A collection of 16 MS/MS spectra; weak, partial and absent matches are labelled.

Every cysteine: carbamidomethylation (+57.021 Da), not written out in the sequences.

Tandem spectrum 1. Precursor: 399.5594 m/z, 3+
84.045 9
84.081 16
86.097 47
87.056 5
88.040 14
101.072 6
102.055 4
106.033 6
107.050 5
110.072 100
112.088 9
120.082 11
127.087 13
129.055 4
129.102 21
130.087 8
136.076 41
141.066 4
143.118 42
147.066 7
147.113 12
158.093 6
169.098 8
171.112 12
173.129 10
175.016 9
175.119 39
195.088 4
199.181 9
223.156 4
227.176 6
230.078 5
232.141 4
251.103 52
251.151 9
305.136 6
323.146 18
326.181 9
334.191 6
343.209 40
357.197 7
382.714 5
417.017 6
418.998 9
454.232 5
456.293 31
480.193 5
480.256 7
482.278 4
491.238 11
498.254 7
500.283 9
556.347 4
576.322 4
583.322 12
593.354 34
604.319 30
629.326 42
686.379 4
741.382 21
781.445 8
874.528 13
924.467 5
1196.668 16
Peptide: HGQPALHLPAR (99%)
PTMs: none
Calculated monoisotopic mass: 1195.6574 Da
Mass error: -0.9 ppm
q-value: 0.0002
Explained peaks: 84.045: imm(Q-NH3) | 86.097: imm(L/I) | 101.072: imm(Q) | 110.072: imm(H) | 112.088: imm(R-NH3) | 158.093: y1-NH3 | 169.098: int PA | 175.119: y1 | 195.088: b2 | 223.156: int LH-CO | 251.151: int LH | 305.136: b3-H2O | 323.146: b3 | 326.181: y3-NH3 | 343.209: y3 | 456.293: y4 | 491.238: b5 | 576.322: y5-NH3 | 593.354: y5 | 604.319: b6 | 741.382: b7 | 874.528: y8 | 1196.668: precursor

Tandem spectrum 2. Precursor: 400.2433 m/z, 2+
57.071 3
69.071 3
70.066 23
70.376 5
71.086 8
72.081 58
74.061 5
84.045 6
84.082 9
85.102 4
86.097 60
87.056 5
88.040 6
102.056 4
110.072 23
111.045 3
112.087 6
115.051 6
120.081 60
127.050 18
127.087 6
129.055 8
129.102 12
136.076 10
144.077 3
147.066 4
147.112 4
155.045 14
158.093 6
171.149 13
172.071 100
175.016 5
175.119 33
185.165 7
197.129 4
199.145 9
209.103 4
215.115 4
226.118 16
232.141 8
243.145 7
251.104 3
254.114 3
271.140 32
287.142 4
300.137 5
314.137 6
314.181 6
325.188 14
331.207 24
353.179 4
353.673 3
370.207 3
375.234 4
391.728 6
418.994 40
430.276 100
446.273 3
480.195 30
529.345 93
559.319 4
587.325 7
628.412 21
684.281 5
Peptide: GNVVVVGR (99%)
PTMs: none
Calculated monoisotopic mass: 798.4712 Da
Mass error: +1.1 ppm
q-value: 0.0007
Explained peaks: 72.081: imm(V) | 87.056: imm(N) | 112.087: imm(R-NH3) | 144.077: a2 | 155.045: b2-NH3 | 158.093: y1-NH3 | 171.149: int VV-CO | 172.071: b2 | 175.119: y1 | 199.145: int VV | 215.115: y2-NH3 | 232.141: y2 | 243.145: a3 | 254.114: b3-NH3 | 271.140: b3 | 314.181: y3-NH3 | 331.207: y3 | 353.179: b4-NH3 | 370.207: b4 | 391.728: precursor-NH3++ | 430.276: y4 | 529.345: y5 | 628.412: y6

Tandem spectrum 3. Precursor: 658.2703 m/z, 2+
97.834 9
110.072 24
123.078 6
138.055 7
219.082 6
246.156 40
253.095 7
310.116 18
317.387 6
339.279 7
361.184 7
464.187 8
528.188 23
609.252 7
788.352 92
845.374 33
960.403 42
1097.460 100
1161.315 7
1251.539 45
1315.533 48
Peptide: M[Oxidation]AEMTSQDMAGK (55%)
Explained peaks: 219.082: b2 | 1097.460: y10 | 1315.533: precursor

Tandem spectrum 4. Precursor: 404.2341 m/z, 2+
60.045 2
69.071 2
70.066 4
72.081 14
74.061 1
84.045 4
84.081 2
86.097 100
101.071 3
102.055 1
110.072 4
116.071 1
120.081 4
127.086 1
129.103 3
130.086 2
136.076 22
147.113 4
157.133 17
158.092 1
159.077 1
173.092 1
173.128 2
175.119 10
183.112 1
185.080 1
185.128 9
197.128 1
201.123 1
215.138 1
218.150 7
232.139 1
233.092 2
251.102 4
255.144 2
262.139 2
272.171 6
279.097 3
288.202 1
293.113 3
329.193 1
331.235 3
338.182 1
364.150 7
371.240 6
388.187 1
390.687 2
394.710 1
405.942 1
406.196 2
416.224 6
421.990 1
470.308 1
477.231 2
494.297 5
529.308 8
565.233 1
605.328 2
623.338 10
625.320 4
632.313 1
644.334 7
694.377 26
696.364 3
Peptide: IAEYLAK (99%)
PTMs: none
Calculated monoisotopic mass: 806.4538 Da
Mass error: -0.2 ppm
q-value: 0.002
Explained peaks: 84.045: imm(E-H2O) | 84.081: imm(K-NH3) | 86.097: imm(L/I) | 102.055: imm(E) | 129.103: y1-H2O | 130.086: y1-NH3 | 136.076: imm(Y) | 147.113: y1 | 157.133: a2 | 185.128: b2 | 201.123: y2-NH3 | 218.150: y2 | 293.113: int EY | 331.235: y3 | 364.150: int AEY | 388.187: int EYL-H2O | 406.196: int EYL | 477.231: b4 | 494.297: y4 | 605.328: y5-H2O | 623.338: y5 | 694.377: y6

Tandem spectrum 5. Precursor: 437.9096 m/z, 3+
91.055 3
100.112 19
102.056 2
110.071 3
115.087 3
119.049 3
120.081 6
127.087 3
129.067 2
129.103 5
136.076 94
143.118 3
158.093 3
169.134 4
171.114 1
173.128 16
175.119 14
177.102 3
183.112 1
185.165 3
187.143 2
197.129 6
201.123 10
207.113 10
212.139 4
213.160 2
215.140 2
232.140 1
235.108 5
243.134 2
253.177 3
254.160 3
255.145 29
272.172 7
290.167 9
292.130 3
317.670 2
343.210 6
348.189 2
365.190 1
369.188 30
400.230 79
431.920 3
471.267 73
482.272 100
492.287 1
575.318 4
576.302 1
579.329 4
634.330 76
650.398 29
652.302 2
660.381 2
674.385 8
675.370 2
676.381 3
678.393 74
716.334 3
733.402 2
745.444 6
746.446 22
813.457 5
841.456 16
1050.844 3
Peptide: RPDIPVYAGAPR (90%)
PTMs: none
Calculated monoisotopic mass: 1310.7095 Da
Mass error: -1.9 ppm
Explained peaks: 129.067: int AG | 136.076: imm(Y) | 158.093: y1-NH3 | 169.134: int PV-CO | 175.119: y1 | 197.129: int PV | 207.113: int YA-CO | 235.108: int YA | 254.160: b2 | 255.145: y2-NH3 | 272.172: y2 | 290.167: b5++ | 292.130: int YAG | 317.670: y6++ | 343.210: y3 | 369.188: b3 | 400.230: y4 | 471.267: y5 | 482.272: b4 | 579.329: b5 | 634.330: y6 | 650.398: a6 | 660.381: b6-H2O | 678.393: b6 | 733.402: y7 | 813.457: a7 | 841.456: b7

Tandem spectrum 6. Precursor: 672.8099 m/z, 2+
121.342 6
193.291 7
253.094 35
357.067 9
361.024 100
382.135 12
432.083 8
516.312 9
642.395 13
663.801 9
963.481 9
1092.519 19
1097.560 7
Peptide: HDSNATSEQISR (60%)
Explained peaks: 253.094: b2 | 663.801: precursor-H2O++ | 1092.519: y10

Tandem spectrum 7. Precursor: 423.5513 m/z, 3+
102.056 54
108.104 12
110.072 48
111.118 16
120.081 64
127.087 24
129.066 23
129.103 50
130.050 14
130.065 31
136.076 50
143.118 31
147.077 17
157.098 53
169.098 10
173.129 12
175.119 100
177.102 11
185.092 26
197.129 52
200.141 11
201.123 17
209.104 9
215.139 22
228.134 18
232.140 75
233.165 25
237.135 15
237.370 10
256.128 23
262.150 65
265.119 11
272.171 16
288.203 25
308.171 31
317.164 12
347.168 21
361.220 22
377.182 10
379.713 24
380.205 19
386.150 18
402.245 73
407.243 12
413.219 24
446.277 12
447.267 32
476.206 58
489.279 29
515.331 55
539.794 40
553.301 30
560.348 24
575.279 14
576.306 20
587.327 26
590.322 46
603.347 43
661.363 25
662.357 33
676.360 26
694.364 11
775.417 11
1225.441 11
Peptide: VAHVWTVEDGR (99%)
PTMs: none
Calculated monoisotopic mass: 1267.6309 Da
Mass error: +0.9 ppm
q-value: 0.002
Explained peaks: 102.056: imm(E) | 110.072: imm(H) | 143.118: a2 | 175.119: y1 | 232.140: y2 | 308.171: b3 | 347.168: y3 | 407.243: b4 | 476.206: y4 | 575.279: y5 | 676.360: b6-H2O | 694.364: b6 | 775.417: b7-H2O

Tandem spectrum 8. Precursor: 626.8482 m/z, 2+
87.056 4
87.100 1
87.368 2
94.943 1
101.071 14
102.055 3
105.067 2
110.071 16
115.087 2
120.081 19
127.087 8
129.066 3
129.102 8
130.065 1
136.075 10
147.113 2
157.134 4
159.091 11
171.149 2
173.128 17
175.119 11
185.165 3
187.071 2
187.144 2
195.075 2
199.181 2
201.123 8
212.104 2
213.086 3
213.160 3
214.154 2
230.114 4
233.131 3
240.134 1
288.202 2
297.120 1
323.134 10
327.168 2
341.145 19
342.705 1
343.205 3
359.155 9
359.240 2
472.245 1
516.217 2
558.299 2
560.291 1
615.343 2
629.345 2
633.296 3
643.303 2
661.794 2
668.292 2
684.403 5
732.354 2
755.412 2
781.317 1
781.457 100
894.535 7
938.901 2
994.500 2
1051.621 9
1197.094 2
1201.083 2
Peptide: ETQLPPIDALR (99%)
PTMs: none
Calculated monoisotopic mass: 1251.6823 Da
Mass error: -0.4 ppm
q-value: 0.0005
Explained peaks: 101.071: imm(Q) | 102.055: a1 | 175.119: y1 | 187.071: int DA | 212.104: int TQ-H2O | 213.086: b2-H2O | 230.114: int TQ | 288.202: y2 | 341.145: b3-H2O | 342.705: y6++ | 359.155: b3 | 359.240: y3 | 472.245: b4 | 684.403: y6 | 781.457: y7 | 894.535: y8

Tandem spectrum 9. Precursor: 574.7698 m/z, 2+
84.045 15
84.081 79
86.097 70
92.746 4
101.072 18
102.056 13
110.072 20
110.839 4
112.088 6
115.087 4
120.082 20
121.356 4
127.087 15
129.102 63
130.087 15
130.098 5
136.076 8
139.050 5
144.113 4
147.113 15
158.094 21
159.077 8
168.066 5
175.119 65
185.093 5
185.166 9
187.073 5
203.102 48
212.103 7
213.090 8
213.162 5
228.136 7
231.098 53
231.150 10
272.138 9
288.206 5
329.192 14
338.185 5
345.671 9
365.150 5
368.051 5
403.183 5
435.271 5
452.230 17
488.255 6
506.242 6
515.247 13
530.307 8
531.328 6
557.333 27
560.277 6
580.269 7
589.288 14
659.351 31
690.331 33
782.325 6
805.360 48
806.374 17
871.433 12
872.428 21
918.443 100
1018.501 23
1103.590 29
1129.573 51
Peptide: TELDTHNYR (99%)
PTMs: none
Calculated monoisotopic mass: 1147.5258 Da
Mass error: -0.7 ppm
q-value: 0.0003
Explained peaks: 84.045: imm(E-H2O) | 86.097: imm(L/I) | 102.056: imm(E) | 110.072: imm(H) | 112.088: imm(R-NH3) | 136.076: imm(Y) | 158.094: y1-NH3 | 175.119: y1 | 203.102: a2 | 213.090: b2-H2O | 231.098: b2 | 338.185: y2 | 345.671: y5++ | 403.183: y6++ | 452.230: y3 | 515.247: y8-H2O++ | 589.288: y4 | 690.331: y5 | 805.360: y6 | 918.443: y7

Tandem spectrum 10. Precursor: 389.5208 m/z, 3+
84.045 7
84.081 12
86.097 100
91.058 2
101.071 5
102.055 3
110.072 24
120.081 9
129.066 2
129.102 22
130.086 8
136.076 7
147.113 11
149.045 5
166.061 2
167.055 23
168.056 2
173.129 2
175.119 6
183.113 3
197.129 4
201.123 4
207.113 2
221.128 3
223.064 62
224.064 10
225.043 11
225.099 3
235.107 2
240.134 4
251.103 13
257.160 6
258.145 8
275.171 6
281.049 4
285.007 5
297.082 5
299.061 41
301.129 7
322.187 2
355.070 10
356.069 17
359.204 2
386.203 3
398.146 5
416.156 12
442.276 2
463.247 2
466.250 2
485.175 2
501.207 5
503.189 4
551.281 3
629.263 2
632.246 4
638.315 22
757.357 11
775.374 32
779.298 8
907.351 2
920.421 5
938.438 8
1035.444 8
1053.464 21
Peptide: IDYHSFEQK (99%)
PTMs: none
Calculated monoisotopic mass: 1165.5404 Da
Mass error: +0.2 ppm
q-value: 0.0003
Explained peaks: 84.045: imm(E-H2O) | 84.081: imm(K-NH3) | 86.097: imm(L/I) | 101.071: imm(Q) | 102.055: imm(E) | 110.072: imm(H) | 120.081: imm(F) | 129.102: y1-H2O | 130.086: y1-NH3 | 136.076: imm(Y) | 147.113: y1 | 201.123: a2 | 207.113: int SF-CO | 225.099: int HS | 235.107: int SF | 257.160: y2-H2O | 258.145: y2-NH3 | 275.171: y2 | 301.129: int YH | 386.203: y3-H2O | 416.156: int DYH | 501.207: int HSFE | 503.189: int DYHS | 551.281: y4 | 638.315: y5 | 757.357: y6-H2O | 775.374: y6 | 920.421: y7-H2O | 938.438: y7 | 1035.444: y8-H2O | 1053.464: y8

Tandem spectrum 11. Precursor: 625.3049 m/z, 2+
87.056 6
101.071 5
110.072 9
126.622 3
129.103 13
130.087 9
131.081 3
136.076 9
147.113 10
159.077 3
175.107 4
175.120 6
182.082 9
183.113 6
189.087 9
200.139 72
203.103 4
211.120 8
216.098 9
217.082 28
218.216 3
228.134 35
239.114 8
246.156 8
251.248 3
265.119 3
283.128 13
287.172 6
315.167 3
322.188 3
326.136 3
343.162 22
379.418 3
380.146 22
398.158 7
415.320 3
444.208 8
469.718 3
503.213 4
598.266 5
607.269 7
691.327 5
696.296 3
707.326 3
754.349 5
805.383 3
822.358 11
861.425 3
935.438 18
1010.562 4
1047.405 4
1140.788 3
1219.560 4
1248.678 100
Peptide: SAGVLDTSSADAR (90%)
PTMs: none
Calculated monoisotopic mass: 1248.5946 Da
Mass error: +0.5 ppm
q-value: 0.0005
Explained peaks: 131.081: a2 | 159.077: b2 | 175.120: y1 | 216.098: b3 | 246.156: y2 | 287.172: a4 | 315.167: b4 | 707.326: y7 | 822.358: y8 | 935.438: y9

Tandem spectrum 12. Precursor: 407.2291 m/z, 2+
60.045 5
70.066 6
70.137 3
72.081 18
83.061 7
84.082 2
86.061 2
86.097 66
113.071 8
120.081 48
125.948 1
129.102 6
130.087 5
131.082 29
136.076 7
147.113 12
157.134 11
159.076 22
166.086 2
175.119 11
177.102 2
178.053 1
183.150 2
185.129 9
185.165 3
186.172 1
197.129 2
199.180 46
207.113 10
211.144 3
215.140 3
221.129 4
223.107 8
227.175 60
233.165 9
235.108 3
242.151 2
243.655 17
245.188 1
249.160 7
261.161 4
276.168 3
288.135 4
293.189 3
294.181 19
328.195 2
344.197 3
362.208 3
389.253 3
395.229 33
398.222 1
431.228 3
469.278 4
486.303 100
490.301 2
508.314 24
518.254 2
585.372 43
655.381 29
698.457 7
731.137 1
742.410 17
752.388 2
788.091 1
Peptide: ASFITFK (99%)
PTMs: none
Calculated monoisotopic mass: 812.4432 Da
Mass error: +0.5 ppm
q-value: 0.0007
Explained peaks: 60.045: imm(S) | 84.082: imm(K-NH3) | 86.097: imm(L/I) | 120.081: imm(F) | 129.102: y1-H2O | 130.087: y1-NH3 | 131.082: a2 | 147.113: y1 | 159.076: b2 | 197.129: int IT-H2O | 207.113: int SF-CO | 215.140: int IT | 233.165: int FI-CO | 235.108: int SF | 261.161: int FI | 276.168: y2-H2O | 288.135: b3-H2O | 294.181: y2 | 328.195: y5++ | 344.197: int FIT-H2O | 362.208: int FIT | 395.229: y3 | 398.222: precursor-H2O++ | 490.301: y4-H2O | 508.314: y4 | 655.381: y5 | 742.410: y6

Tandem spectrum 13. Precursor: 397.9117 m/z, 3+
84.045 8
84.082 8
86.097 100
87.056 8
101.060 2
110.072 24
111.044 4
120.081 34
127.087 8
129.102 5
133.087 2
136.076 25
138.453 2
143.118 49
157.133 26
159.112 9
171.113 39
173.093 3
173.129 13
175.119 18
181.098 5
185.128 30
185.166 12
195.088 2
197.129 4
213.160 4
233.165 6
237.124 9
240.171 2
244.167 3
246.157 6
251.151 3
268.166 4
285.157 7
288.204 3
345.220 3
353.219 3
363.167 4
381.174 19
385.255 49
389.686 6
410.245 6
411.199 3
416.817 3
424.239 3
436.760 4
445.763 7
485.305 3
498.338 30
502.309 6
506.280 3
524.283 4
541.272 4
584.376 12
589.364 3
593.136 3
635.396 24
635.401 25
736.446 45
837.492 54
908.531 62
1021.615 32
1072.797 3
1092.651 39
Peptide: VALATTHLPLR (99%)
PTMs: none
Calculated monoisotopic mass: 1190.7135 Da
Mass error: -0.2 ppm
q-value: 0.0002
Explained peaks: 86.097: imm(L/I) | 110.072: imm(H) | 143.118: a2 | 157.133: int AL-CO | 171.113: b2 | 173.093: int AT | 175.119: y1 | 185.128: int AL | 251.151: int HL | 288.204: y2 | 385.255: y3 | 410.245: y7-H2O++ | 411.199: int ATTH | 445.763: y8-H2O++ | 498.338: y4 | 502.309: y9-H2O++ | 635.401: y5 | 736.446: y6 | 837.492: y7 | 908.531: y8 | 1021.615: y9 | 1092.651: y10

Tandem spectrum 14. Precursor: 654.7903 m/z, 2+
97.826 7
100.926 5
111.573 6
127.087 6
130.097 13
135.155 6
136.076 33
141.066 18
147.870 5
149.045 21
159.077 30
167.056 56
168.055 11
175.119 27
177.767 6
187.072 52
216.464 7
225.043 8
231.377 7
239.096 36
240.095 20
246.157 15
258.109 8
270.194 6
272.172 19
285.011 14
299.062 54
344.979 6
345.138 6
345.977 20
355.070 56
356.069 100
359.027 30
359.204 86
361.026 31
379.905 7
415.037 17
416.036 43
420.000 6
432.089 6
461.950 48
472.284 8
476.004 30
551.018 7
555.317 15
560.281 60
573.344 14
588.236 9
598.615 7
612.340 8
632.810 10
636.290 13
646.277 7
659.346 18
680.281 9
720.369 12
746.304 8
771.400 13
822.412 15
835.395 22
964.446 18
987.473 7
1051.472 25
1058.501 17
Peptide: GEASEDM[Oxidation]TISPR (99%)
PTMs: oxidation on M7
Calculated monoisotopic mass: 1307.5663 Da
Mass error: -0.2 ppm
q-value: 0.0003
Explained peaks: 159.077: a2 | 175.119: y1 | 187.072: b2 | 240.095: b3-H2O | 258.109: b3 | 272.172: y2 | 345.138: b4 | 359.204: y3 | 472.284: y4 | 555.317: y5-H2O | 573.344: y5 | 646.277: precursor-NH3++ | 720.369: y6 | 771.400: y7-CH4SO | 835.395: y7 | 964.446: y8 | 987.473: y9-CH4SO | 1051.472: y9

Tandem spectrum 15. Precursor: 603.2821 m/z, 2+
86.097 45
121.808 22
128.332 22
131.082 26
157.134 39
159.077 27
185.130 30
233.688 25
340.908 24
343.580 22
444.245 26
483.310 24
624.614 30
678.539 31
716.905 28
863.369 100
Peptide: LASAGGADCEVR (60%)
Explained peaks: 86.097: imm(L/I) | 131.082: int AS-CO | 157.134: a2 | 159.077: int AS | 185.130: b2 | 863.369: y8

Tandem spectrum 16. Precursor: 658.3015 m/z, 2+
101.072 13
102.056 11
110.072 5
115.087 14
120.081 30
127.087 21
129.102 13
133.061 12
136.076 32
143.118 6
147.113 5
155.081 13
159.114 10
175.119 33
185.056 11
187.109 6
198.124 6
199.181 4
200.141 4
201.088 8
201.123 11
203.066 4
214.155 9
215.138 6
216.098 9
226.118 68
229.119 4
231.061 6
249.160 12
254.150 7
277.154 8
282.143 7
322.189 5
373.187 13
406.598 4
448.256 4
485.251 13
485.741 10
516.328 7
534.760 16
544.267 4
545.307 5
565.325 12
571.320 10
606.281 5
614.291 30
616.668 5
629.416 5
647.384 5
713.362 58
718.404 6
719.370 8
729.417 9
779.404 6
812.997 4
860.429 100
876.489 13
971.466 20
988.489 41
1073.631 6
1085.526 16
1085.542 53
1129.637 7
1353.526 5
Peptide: DDPQFVEYFR (99%)
PTMs: none
Calculated monoisotopic mass: 1314.5881 Da
Mass error: +0.3 ppm
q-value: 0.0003
Explained peaks: 101.072: imm(Q) | 102.056: imm(E) | 120.081: imm(F) | 136.076: imm(Y) | 175.119: y1 | 198.124: int PQ-CO | 201.123: int VE-CO | 203.066: a2 | 226.118: int PQ | 229.119: int VE | 231.061: b2 | 322.189: y2 | 373.187: int PQF | 485.251: y3 | 485.741: y7-H2O++ | 534.760: y8-NH3++ | 614.291: y4 | 713.362: y5 | 860.429: y6 | 971.466: y7-NH3 | 988.489: y7 | 1085.542: y8

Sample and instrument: Source organism: Pseudomonas aeruginosa BWHPSA046. Digestion: trypsin. Spectra were acquired on Q Exactive Plus. Charge deconvolution was applied to those fragments whose charge was readable.